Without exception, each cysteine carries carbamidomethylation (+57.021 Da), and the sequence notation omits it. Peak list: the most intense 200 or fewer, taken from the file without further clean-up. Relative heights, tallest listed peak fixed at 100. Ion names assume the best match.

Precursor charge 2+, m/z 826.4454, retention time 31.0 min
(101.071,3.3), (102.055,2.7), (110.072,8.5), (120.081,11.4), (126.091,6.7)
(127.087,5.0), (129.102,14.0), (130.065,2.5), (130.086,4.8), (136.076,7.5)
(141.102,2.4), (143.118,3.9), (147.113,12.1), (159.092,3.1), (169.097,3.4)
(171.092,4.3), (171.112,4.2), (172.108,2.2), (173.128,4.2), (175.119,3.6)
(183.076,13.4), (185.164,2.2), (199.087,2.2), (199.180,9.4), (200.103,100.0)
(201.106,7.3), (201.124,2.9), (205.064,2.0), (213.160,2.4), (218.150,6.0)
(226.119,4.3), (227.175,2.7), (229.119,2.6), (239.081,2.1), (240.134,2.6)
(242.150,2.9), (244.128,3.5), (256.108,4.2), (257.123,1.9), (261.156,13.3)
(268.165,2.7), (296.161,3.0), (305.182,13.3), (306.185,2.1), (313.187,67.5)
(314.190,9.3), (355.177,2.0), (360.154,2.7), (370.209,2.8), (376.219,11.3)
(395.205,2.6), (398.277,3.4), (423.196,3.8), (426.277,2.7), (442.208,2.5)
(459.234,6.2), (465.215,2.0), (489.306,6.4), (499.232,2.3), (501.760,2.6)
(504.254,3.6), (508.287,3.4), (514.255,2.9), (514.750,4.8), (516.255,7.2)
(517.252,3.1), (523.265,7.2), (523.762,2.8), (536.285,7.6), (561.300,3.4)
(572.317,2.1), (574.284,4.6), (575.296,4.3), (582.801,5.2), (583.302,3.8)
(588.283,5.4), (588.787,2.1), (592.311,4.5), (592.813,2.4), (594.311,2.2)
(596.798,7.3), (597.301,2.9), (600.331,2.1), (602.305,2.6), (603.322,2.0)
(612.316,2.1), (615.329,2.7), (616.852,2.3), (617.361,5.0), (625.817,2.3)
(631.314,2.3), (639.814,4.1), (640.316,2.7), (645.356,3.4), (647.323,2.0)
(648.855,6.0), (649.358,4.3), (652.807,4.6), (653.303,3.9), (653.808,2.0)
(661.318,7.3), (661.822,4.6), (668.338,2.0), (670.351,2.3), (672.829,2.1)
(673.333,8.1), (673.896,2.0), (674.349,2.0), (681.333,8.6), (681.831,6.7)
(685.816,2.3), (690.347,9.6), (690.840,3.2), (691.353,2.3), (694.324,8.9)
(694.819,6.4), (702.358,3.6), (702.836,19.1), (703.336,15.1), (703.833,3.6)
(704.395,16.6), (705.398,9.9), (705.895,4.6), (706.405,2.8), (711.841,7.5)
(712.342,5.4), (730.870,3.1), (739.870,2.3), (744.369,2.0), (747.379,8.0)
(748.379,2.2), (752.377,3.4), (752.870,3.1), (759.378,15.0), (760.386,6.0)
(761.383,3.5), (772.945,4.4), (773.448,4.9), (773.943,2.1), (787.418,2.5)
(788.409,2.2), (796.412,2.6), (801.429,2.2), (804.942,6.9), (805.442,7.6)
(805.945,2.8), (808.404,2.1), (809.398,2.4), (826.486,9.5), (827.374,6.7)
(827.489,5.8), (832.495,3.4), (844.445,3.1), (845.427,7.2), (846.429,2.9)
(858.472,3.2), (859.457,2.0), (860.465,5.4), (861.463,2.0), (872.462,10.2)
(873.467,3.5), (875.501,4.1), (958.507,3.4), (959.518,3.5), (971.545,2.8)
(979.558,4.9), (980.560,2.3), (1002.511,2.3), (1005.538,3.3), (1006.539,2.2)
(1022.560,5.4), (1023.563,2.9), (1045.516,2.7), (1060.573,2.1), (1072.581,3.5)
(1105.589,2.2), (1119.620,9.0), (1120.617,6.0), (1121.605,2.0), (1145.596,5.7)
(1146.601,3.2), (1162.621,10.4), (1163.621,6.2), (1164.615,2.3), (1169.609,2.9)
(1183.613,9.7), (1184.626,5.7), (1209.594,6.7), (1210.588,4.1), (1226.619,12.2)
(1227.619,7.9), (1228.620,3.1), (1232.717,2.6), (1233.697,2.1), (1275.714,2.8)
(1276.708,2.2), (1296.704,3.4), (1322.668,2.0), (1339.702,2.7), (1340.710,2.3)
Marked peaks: no assignments
Suggested sequence: unassigned
Neutral mass: 1650.876 Da

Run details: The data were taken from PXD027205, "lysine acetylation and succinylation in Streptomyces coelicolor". The origin of the sample is Streptomyces coelicolor. Experimental condition: strain: M145; material: mycelium cells; medium: TSB with 50 mM glucose; time: log phase, 2 days. Protease: trypsin. The instrument was Q Exactive HF-X, and the fragmentation method was HCD.